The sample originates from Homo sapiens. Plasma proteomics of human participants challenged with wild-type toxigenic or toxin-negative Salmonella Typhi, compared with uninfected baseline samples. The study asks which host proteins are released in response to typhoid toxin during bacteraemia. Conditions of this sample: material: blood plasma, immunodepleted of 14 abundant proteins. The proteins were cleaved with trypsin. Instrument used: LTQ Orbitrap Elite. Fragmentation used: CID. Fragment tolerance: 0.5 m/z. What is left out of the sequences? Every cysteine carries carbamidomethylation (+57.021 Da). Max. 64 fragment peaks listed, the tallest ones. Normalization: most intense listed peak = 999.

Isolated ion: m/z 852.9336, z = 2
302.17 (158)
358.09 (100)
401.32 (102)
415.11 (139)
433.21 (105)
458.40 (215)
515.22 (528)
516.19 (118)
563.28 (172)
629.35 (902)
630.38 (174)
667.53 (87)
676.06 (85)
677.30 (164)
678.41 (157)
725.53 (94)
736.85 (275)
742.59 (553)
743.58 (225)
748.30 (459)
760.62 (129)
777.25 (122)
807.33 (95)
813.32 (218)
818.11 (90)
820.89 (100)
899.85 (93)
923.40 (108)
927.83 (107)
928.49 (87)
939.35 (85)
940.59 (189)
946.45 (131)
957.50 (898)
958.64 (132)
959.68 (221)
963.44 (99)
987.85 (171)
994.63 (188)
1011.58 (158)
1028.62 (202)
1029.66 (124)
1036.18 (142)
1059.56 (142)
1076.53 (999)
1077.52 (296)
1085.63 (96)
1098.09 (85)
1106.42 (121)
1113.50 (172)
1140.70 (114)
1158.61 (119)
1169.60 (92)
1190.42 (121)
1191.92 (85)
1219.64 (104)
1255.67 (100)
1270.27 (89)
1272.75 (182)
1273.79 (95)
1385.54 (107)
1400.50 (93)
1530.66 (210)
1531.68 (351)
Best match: (fo)-GFSLDEATNLNGGLLR
Est. probability: 0.90
PTMs: formylation on the N-terminus
Calculated monoisotopic mass: 1703.8479 Da
Precursor error: +2.8 ppm
Explained intensity: 68%
Bond coverage: 11 of 15
Organism: Homo sapiens
Explained peaks:
302.17 (158) (b3-18)
358.09 (100) (unknown)
401.32 (102) (y3)
415.11 (139) (b4-18)
433.21 (105) (b4)
458.40 (215) (y4)
515.22 (528) (y5)
516.19 (118) (y5 13C)
563.28 (172) (unknown)
629.35 (902) (y6)
630.38 (174) (y6 13C)
667.53 (87) (unknown)
676.06 (85) (unknown)
677.30 (164) (b6)
678.41 (157) (unknown)
725.53 (94) (y7-17)
736.85 (275) (y14^2)
742.59 (553) (y7)
743.58 (225) (y7 13C)
748.30 (459) (b7)
760.62 (129) (unknown)
777.25 (122) (unknown)
807.33 (95) (unknown)
813.32 (218) (unknown)
818.11 (90) (unknown)
820.89 (100) (unknown)
899.85 (93) (unknown)
923.40 (108) (unknown)
927.83 (107) (unknown)
928.49 (87) (unknown)
939.35 (85) (unknown)
940.59 (189) (y9-17)
946.45 (131) (b9-17)
957.50 (898) (y9)
958.64 (132) (y9 13C)
959.68 (221) (unknown)
963.44 (99) (b9)
987.85 (171) (unknown)
994.63 (188) (unknown)
1011.58 (158) (y10-17)
1028.62 (202) (y10)
1029.66 (124) (y10 13C)
1036.18 (142) (unknown)
1059.56 (142) (b10-17)
1076.53 (999) (b10)
1077.52 (296) (b10 13C)
1085.63 (96) (unknown)
1098.09 (85) (unknown)
1106.42 (121) (unknown)
1113.50 (172) (unknown)
1140.70 (114) (y11-17)
1158.61 (119) (unknown)
1169.60 (92) (unknown)
1190.42 (121) (b11)
1191.92 (85) (unknown)
1219.64 (104) (unknown)
1255.67 (100) (y12-17)
1270.27 (89) (unknown)
1272.75 (182) (y12)
1273.79 (95) (y12 13C)
1385.54 (107) (y13)
1400.50 (93) (unknown)
1530.66 (210) (b15)
1531.68 (351) (unknown)